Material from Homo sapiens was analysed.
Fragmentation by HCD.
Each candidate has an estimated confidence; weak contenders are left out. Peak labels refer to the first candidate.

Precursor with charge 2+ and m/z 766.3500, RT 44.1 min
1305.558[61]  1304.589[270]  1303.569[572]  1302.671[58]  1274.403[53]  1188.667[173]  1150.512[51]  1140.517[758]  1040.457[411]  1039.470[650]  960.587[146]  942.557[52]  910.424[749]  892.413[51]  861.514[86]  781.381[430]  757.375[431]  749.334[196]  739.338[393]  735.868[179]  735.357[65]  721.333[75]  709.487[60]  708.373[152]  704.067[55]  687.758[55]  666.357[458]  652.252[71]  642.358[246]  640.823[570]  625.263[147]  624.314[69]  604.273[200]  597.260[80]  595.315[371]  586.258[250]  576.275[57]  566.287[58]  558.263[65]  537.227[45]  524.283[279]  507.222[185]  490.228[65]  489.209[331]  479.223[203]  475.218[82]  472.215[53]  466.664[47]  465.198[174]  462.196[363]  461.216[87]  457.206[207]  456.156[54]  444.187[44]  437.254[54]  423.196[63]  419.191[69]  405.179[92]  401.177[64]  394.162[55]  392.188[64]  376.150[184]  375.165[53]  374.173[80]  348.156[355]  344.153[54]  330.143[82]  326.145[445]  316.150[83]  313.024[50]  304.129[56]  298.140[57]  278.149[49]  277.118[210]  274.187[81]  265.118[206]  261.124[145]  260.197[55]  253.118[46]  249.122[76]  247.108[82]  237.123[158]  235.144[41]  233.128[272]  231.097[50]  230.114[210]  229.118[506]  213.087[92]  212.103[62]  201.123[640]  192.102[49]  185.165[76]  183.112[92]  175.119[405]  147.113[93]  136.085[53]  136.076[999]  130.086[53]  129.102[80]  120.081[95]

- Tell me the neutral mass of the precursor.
  1530.685 Da, where the mass equals 2 times (m/z − 1.00728).

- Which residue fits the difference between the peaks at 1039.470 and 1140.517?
  The two peaks differ by 101.047; this matches threonine (T), residue mass 101.048.

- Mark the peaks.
  175.119 (y1), 274.187 (y2), 437.254 (y3), 524.283 (y4), 595.315 (y5), 666.357 (y6), 781.381 (y7), 910.424 (y8), 1039.470 (y9), 1140.517 (y10), 1303.569 (y11), 229.118 (b2), 392.188 (b3), 892.413 (y8-H2O), 374.173 (b3-H2O), 475.218 (b4-H2O), 201.123 (a2), 212.103 (int. AAS-H2O), 213.087 (int. TE-H2O), 230.114 (int. AAS), 231.097 (int. TE), 237.123 (int. YT-CO), 247.108 (int. YT-H2O), 265.118 (int. YT), 376.150 (int. YTE-H2O), 394.162 (int. YTE), 136.076 (imm(Y))

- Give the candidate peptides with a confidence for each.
  EVYTEEDAASYVR - 0.99

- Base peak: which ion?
  The peak at m/z 136.076 is imm(Y): the immonium ion of tyrosine.

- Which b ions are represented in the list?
  b2 and b3.